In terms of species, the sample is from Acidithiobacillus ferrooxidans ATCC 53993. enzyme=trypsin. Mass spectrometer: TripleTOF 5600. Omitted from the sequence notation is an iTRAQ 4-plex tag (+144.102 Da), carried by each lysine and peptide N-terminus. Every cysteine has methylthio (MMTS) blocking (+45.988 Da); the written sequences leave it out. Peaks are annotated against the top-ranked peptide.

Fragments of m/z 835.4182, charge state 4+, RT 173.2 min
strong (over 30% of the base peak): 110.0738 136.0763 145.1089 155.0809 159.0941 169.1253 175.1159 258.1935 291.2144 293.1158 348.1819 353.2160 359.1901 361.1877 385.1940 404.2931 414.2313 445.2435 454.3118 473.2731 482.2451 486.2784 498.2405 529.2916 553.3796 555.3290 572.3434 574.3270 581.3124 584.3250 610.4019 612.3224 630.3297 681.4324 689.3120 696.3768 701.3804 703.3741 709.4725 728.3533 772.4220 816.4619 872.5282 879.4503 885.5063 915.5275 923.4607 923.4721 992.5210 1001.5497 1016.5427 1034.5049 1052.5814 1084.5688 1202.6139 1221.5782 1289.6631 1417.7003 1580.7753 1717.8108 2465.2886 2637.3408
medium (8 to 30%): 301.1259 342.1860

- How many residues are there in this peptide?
  The peptide has 28 residues.

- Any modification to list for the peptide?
  No modifications to list.

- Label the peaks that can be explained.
  175.12: y1; 473.27: y4; 572.34: y5; 701.38: y6; 772.42: y7; 885.51: y8; 1016.54: y9; 1202.61: y10; 1289.66: y11; 1417.70: y12; 1580.78: y13; 1717.81: y14; 258.19: b1; 454.31: b3; 553.38: b4; 610.40: b5; 709.47: b6; 872.53: b7; 1001.55: b8; 555.33: y5-NH3; 342.19: y6-H2O++; 301.13: YH internal; 353.22: PVVG internal; 110.07: immonium H; 136.08: immonium Y; 159.09: immonium W; 145.11: tag ion

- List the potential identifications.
  IPVVGVYETMPAGYHYQSWMLAEVNALR 99%

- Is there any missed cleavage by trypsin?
  There are none.

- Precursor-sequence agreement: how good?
  The error is -9.4 ppm, given a calculated m/z of 835.4260.

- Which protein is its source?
  Cation ABC transporter substrate-binding protein (DN052_04645, A0A2W1K7A2), residues 270 to 297.